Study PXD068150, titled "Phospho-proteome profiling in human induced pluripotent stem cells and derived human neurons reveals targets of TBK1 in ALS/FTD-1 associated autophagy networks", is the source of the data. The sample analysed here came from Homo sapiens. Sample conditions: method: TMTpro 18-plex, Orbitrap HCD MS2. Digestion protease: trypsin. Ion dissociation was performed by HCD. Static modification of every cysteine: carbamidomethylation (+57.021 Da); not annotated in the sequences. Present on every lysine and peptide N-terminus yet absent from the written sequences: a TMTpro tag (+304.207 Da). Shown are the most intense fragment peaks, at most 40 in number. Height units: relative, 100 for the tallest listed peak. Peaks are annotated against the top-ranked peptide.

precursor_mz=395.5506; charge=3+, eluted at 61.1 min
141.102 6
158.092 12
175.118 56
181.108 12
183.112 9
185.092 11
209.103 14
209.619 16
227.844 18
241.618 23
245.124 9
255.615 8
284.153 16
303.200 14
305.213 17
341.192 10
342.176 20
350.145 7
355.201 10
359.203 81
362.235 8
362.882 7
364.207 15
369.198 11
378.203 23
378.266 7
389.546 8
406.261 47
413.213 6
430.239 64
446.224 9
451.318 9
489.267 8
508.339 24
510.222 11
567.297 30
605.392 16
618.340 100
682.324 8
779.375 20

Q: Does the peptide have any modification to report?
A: None.

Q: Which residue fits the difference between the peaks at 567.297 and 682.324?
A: The distance between the peaks is 115.027, which fits the residue mass of aspartate (D), 115.027.

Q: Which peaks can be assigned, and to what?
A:
175.118 y1+
359.203 y3+
430.239 y4+
567.297 y5+
284.153 y5++
682.324 y6+
779.375 y7+
406.261 b1+
618.340 b3+
378.203 b4++
158.092 y1-NH3+
245.124 y2-NH3+
341.192 y3-H2O+
342.176 y3-NH3+
413.213 y4-NH3+
369.198 b4-H2O++
378.266 a1+
389.546 prec-H2O+++
181.108 int. HA-CO
185.092 int. PS
209.103 int. HA
350.145 int. PDH
305.213 tag ion

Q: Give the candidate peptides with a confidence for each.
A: TPDHAPSR, 99%

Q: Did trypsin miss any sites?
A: No missed cleavages.

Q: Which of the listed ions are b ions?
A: b1, b3 and b4.

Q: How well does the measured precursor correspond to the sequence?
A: The theoretical m/z is 395.5496, which gives an error of +2.5 ppm.